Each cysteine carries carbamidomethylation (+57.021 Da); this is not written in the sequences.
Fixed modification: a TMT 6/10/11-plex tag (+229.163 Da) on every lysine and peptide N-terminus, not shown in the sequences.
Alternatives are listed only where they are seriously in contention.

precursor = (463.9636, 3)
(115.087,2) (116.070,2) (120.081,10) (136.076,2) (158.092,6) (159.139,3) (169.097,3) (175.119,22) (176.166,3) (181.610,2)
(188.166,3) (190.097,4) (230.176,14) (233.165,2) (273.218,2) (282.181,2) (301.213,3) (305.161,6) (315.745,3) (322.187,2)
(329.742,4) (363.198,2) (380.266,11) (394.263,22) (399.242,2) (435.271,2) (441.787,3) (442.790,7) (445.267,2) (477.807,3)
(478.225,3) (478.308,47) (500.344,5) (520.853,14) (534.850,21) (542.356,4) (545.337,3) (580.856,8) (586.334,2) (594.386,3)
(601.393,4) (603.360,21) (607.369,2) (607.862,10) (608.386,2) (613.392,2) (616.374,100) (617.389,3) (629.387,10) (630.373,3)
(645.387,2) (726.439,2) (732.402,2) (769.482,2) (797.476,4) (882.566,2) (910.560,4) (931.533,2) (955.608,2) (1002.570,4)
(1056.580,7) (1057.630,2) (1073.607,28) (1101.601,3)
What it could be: {"AKEPALFR": "99%"}
PTMs: only the fixed ones | Calculated mass: 1388.8546 Da | Error: +10.3 ppm | Explained intensity: 39% | Protein match: Ribonuclease R (rnr, P21499) | Position in protein: 477-484 | Taxon: Escherichia coli | Residues the ladder does not order: none
Annotated peaks: 478.308 (b5 2+), 394.263 (b3 2+), 175.119 (y1), 603.360 (y5), 534.850 (b6 2+), 120.081 (imm(F)), 442.790 (b4 2+), 158.092 (y1-NH3), 305.161 (y2-NH3), 329.742 (b2 2+), 545.337 (y7 2+), 301.213 (b1), 322.187 (y2), 608.386 (b7 2+), 769.482 (b3-H2O), 273.218 (a1), 732.402 (y6), 435.271 (y3), 586.334 (y5-NH3), 955.608 (b5)

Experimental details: Taxon: Escherichia coli. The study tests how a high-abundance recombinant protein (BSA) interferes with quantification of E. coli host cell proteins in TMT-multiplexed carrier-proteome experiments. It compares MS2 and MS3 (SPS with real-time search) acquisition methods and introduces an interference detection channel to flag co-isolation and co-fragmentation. Conditions of this sample: strain: DH5-alpha; material: cell lysate digest; medium: LB broth. Peptides were produced with trypsin as the protease. Instrument used: Orbitrap Fusion. Fragmentation used: HCD.